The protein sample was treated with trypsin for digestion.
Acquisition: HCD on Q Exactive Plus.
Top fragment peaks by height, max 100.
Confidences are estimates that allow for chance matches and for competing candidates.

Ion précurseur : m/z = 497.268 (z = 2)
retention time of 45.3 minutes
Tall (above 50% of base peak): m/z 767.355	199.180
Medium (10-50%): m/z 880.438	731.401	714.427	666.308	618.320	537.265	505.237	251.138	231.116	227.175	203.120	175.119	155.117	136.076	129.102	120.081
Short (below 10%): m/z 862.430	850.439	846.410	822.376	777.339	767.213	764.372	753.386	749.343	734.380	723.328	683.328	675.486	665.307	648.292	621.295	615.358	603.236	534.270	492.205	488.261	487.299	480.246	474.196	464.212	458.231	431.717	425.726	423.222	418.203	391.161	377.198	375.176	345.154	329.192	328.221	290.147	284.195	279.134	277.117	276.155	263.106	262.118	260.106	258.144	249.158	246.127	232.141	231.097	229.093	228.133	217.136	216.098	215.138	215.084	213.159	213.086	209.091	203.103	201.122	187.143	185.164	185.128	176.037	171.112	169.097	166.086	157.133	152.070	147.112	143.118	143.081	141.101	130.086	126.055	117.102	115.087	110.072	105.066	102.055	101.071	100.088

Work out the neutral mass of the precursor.
Computed: 992.521 Da. Method: (m/z − 1.00728) × 2.

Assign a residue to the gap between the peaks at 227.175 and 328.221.
Gap of 101.046 observed, consistent with residue mass 101.048 for threonine (T).

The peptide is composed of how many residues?
9 residues in total.

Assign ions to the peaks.
y1 +K 147.11
y2 +E 276.16
y3 +F 423.22
y4 +G 480.25
y5 +G 537.27
y6 +E 666.31
y7 +T 767.36
y8 +L 880.44
b2 +IL 227.18
b3 +T 328.22
y1-H2O 129.10
y1-NH3 130.09
y2-H2O 258.14
y6-H2O 648.29
y7-H2O 749.34
y7-H2O²⁺ 375.18
y8-H2O 862.43
y8-H2O²⁺ 431.72
a2 199.18
precursor-H2O²⁺ 488.26
LT-CO internal 187.14
TE-CO internal 203.10
TE-H2O internal 213.09
LT internal 215.14
TE internal 231.10
GGF internal 262.12
FE internal 277.12
EGGF internal 391.16
imm(E) 102.06
imm(F) 120.08

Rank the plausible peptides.
  ILTEGGFEK 99%

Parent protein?
GRAM domain-containing protein (AXG93_392s1190, A0A176WSL9), residues 168 to 176.

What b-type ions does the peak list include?
b2 and b3.

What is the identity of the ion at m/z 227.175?
Assignment for m/z 227.175: b2, i.e. the first 2 residues (IL), charge 1+.